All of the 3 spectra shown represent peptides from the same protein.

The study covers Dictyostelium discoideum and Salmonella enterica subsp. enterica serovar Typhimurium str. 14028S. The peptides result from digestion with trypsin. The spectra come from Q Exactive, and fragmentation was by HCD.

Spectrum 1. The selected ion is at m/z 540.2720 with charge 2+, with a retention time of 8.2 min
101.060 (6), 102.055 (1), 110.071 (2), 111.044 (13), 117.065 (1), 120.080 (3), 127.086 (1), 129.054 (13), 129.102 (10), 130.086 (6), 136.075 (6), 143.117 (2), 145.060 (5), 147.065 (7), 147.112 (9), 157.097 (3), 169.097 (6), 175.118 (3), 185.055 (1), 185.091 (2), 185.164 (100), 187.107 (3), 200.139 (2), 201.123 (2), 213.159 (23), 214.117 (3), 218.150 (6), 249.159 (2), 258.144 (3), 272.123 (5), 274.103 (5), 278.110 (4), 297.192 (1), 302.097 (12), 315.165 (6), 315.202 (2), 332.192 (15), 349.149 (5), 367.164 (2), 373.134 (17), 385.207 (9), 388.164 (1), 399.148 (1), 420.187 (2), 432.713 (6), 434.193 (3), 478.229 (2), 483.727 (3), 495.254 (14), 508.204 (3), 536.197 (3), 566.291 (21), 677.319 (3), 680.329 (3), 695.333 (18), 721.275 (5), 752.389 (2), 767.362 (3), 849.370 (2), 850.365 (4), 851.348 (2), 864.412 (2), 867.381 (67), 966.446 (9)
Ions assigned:
y1 +K 147.11
y2 +A 218.15
y3 +N 332.19
y4 +Y 495.25
y5 +A 566.29
y6 +E 695.33
y7 +D[Carbamidomethyl] 867.38
y7(2+) 434.19
y8 +V 966.45
y8(2+) 483.73
b2 +LV 213.16
b3 +D[Carbamidomethyl] 385.21
y1-H2O 129.10
y1-NH3 130.09
y2-H2O 200.14
y2-NH3 201.12
y3-NH3 315.17
y4-NH3 478.23
y6-H2O 677.32
y7-H2O 849.37
a2 185.16
internal VD[Carbamidomethyl] 272.12
internal D[Carbamidomethyl]E-CO 274.10
internal YN 278.11
internal D[Carbamidomethyl]E 302.10
internal AYN 349.15
internal D[Carbamidomethyl]EA 373.13
internal AYNA 420.19
internal D[Carbamidomethyl]EAY 536.20
Imm-E 102.06
Imm-Y 136.08
Candidates:
1. LVD[Carbamidomethyl]EAYNAK, strong, 90%

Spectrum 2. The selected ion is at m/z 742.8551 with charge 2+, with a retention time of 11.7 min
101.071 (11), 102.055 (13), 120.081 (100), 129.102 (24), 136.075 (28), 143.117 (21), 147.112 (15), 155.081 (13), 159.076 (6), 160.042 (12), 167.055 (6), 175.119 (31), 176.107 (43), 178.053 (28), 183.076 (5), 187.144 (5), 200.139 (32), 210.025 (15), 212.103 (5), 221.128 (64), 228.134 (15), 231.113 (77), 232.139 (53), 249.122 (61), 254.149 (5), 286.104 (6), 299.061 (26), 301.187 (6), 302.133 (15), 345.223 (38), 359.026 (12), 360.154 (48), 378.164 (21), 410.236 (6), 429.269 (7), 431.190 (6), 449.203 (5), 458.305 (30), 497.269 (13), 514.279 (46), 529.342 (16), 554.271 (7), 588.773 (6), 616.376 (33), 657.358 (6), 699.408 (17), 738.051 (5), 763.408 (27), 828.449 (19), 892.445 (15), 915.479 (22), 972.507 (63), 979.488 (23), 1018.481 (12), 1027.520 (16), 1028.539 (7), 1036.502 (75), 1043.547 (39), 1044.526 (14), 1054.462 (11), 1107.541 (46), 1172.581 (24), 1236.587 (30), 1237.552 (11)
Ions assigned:
y1 +R 175.12
y2 +G 232.14
y3 +L 345.22
y4 +L 458.31
y5 +A 529.34
y6 +S 616.38
y7 +M[Oxidation] 763.41
y8 +E 892.45
y9 +S 979.49
y10 +G 1036.50
y11 +A 1107.54
y11(2+) 554.27
y12 +Q[Deamidated] 1236.59
b2 +FT 249.12
b3 +Q[Deamidated] 378.16
b4 +A 449.20
y7-CH4SO 699.41
y8-CH4SO 828.45
y9-CH4SO 915.48
y10-CH4SO 972.51
y10-H2O 1018.48
y11-CH4SO 1043.55
y12-CH4SO 1172.58
b2-H2O 231.11
b3-H2O 360.15
b4-H2O 431.19
a2 221.13
internal SA 159.08
internal TQ[Deamidated]A 302.13
Imm-E 102.06
Imm-F 120.08
Candidates:
1. FTQ[Deamidated]AGSEM[Oxidation]SALLGR, very strong, 99%

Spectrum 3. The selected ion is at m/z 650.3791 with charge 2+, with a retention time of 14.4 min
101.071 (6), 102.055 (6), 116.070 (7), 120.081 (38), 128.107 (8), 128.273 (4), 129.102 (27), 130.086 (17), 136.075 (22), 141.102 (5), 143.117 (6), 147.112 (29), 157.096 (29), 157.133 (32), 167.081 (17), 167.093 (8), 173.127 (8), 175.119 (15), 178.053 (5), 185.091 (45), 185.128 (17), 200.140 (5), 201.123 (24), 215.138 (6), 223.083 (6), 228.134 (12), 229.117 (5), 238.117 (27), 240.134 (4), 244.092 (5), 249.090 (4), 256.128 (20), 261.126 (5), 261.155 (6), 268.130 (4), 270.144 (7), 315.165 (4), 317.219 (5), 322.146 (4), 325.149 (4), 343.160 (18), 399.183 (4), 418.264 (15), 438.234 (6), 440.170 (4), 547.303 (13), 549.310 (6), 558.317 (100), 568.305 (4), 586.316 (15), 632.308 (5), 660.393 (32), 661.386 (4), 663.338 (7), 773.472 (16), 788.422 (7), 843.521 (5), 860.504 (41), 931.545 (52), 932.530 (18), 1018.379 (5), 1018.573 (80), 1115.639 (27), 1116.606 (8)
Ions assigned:
y1 +K 147.11
y3 +GI 317.22
y4 +T 418.26
y5 +E 547.30
y6 +L 660.39
y7 +I 773.47
y8 +S 860.50
y9 +A 931.55
y10 +S 1018.57
y11 +P 1115.64
y11(2+) 558.32
b2 +LA 185.13
y1-H2O 129.10
y1-NH3 130.09
y11-H2O(2+) 549.31
a2 157.13
internal PS-CO 157.10
internal PS-H2O 167.08
internal SI-CO 173.13
internal PS 185.09
internal SI 201.12
internal APS-H2O 238.12
internal APS 256.13
internal PSAS 343.16
Imm-E 102.06
Candidates:
1. LAPSASILETGIK, very strong, 99%

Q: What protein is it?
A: ATP synthase F(1) complex catalytic subunit beta, mitochondrial (atp5f1b, Q55CS9, Dictyostelium discoideum).

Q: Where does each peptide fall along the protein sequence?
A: LAPSASILETGIK (226-238), FTQAGSEMSALLGR (361-374), LVDEAYNAK (605-613).

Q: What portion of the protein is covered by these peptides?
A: They cover 36 of 651 residues (6%).